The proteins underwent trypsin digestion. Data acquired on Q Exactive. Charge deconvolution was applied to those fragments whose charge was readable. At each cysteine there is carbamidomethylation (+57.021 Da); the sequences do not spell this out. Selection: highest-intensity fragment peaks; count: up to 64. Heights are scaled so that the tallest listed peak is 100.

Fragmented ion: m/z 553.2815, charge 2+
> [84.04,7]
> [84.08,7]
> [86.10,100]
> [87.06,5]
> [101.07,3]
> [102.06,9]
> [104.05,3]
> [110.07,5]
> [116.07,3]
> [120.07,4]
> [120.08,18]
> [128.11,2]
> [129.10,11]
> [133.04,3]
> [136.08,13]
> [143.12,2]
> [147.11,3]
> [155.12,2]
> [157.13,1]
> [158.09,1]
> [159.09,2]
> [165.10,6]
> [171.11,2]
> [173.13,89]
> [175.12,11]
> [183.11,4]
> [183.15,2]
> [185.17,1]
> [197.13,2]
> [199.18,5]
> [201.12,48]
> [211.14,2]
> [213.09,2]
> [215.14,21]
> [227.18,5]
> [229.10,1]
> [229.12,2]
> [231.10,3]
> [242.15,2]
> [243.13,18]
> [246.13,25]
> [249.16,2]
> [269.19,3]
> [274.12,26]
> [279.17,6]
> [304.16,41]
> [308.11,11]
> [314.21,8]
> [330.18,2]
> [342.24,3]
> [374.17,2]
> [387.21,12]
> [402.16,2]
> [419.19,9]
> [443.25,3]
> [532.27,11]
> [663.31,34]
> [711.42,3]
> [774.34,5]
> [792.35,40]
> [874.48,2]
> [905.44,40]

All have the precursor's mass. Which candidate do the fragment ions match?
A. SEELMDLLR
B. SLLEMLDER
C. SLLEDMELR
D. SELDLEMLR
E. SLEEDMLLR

Option B.

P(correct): 0.99
Identified fragments: 86.10 L/I immonium; 173.13 a2; 201.12 b2; 304.16 y2; 905.44 y7; 792.35 y6; 663.31 y5; 215.14 internal LE-28; 243.13 internal LE; 532.27 y4; 175.12 y1; 419.19 y3; 102.06 E immonium; 314.21 b3; 84.04 E-18 immonium; 774.34 y6-18; 227.18 internal LL; 199.18 internal LL-28; 183.11 b2-18; 104.05 M immonium; 443.25 b4; 374.17 internal LEM; 229.12 internal LD; 402.16 y3-17; 158.09 y1-17